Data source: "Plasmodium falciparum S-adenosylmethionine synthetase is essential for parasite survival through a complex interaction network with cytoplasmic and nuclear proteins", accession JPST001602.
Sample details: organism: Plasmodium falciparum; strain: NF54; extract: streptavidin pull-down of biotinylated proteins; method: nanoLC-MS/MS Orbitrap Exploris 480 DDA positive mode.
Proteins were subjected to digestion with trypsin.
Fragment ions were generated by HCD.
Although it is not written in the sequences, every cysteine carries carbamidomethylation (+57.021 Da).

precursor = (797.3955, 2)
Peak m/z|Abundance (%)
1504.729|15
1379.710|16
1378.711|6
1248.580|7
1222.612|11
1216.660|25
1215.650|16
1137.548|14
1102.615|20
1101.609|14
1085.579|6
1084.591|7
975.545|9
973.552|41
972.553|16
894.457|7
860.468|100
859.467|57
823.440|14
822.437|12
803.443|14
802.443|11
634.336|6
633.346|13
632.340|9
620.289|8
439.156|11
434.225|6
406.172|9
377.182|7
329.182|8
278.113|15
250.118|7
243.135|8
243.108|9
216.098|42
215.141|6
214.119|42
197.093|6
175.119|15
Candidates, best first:
#1 TNIQNEYNDLLEK, strong, 90%
PTMs: none
Explained intensity: 12%
Cleavages seen: 4 of 12
Peak assignments: {"b2": 216.098, "b3": 329.182, "y7": 894.457, "y9": 1137.548, "y10-NH3": 1248.580}
Probably mixed in: VNYNQIGGLSEQIR [z=2] - y1 175.119, b2 214.119, b3 377.182, y5 632.340, y7 802.443, y8 859.467, y9 972.553